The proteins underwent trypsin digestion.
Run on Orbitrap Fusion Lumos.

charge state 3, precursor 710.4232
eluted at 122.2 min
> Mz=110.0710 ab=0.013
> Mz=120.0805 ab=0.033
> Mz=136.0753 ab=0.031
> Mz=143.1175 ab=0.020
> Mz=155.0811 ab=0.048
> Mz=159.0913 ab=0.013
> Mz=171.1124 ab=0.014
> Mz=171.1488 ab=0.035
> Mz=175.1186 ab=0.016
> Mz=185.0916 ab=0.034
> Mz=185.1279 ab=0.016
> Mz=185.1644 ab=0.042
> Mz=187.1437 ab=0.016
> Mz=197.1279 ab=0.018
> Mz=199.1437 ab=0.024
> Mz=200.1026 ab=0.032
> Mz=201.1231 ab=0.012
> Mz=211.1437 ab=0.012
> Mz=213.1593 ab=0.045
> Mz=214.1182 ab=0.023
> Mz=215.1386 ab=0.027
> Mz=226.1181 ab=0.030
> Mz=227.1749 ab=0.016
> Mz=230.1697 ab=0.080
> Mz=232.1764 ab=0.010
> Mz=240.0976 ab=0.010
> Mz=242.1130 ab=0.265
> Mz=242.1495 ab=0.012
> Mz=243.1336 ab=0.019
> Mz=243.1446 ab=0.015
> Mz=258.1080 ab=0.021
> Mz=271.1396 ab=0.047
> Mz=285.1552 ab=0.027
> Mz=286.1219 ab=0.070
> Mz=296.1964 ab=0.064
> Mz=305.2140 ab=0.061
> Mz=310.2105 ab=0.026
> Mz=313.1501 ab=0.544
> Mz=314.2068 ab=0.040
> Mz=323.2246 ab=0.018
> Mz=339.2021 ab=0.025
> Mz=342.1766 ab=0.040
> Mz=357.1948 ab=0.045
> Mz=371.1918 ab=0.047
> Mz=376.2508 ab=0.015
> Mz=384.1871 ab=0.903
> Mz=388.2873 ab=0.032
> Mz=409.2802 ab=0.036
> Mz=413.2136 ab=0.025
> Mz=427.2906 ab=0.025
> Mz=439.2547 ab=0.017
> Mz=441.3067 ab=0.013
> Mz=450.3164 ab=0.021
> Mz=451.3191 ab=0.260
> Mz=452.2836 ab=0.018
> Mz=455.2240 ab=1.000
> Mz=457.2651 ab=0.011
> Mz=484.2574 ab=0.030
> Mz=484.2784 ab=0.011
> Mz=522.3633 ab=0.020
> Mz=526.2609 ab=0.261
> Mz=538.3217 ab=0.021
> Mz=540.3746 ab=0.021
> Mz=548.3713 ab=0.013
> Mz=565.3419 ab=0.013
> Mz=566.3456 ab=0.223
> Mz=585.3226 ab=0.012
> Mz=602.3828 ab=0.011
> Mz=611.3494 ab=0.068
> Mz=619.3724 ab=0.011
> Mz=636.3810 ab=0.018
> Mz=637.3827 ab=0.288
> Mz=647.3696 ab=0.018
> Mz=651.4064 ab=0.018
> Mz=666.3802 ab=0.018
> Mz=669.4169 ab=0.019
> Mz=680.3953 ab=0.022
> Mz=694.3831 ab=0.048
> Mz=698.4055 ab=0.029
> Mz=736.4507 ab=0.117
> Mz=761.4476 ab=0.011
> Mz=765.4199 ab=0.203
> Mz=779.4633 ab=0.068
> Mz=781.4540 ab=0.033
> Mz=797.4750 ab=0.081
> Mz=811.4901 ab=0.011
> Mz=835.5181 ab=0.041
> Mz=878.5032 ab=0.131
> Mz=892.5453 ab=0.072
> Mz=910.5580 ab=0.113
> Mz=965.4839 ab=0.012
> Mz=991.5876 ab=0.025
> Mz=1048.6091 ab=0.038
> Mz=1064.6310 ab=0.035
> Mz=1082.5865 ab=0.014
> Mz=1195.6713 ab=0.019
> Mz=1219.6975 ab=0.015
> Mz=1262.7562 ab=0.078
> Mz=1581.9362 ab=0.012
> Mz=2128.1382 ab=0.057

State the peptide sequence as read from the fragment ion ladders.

The precursor at m/z 710.4232 with charge 3+ has a neutral mass of 2128.248 Da.

Here is the y series, read from the C-terminus and starting from water plus a proton (19.018):
y1 451.3191: +432.3013 = K(+304.21)
y2 566.3456: +115.0265 = D
y3 637.3827: +71.0371 = A
y4 736.4507: +99.0680 = V
y5 835.5181: +99.0674 = V
y? 1219.6975: +384.1794 = a stretch of undetermined residues
Beyond the last y ion, up to the whole peptide (MH+): 909.56 = a stretch of undetermined residues

Take a proton (1.007) as the start and read the b series from the N-terminus:
b2 213.1593: +212.1520 = a gap that may be L/I + V (this step gives no order)
b3 314.2068: +101.0475 = T
b4 427.2906: +113.0838 = L/I
b5 540.3746: +113.0840 = L/I
b6 669.4169: +129.0423 = E
b7 797.4750: +128.0581 = Q
b8 910.5580: +113.0830 = L/I
b10 1064.6310: +154.0730 = a gap that may be G + P (this step gives no order)
b11 1195.6713: +131.0403 = M

b 1195.6713 plus y 835.5181 differs from the neutral mass plus two protons by 99.07 = V

The steps fix [212.1520]TLLEQL[154.0730]MVVVADK(tmtpro), where a mass stands for residues that they leave open. Leu and Ile weigh the same, so both are written L.

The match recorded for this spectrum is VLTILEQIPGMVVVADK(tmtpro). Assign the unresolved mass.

212.1520 Da is VL, whose residues add up to 212.152.
154.0730 Da is PG, whose residues add up to 154.074.
The whole peptide comes to 2128.250 Da, against 2128.248 measured.

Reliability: 0.99
Fragment annotation:
185.16 → a2
213.16 → b2
286.12 → internal PGM
296.20 → b3-H2O
305.21 → whole tag
314.21 → b3
339.20 → internal QIP
371.19 → internal LEQ
409.28 → b4-H2O
427.29 → b4
441.31 → internal LTIL
451.32 → y1
457.27 → internal TILE
484.26 → internal PGMVV
484.28 → internal ILEQ
522.36 → b5-H2O
540.37 → b5
566.35 → y2
619.37 → y3-H2O
637.38 → y3
651.41 → b6-H2O
669.42 → b6
736.45 → y4
779.46 → b7-H2O
797.48 → b7
835.52 → y5
892.55 → b8-H2O
910.56 → b8
1048.61 → y7-NH3
1064.63 → b10
1195.67 → b11
1219.70 → y9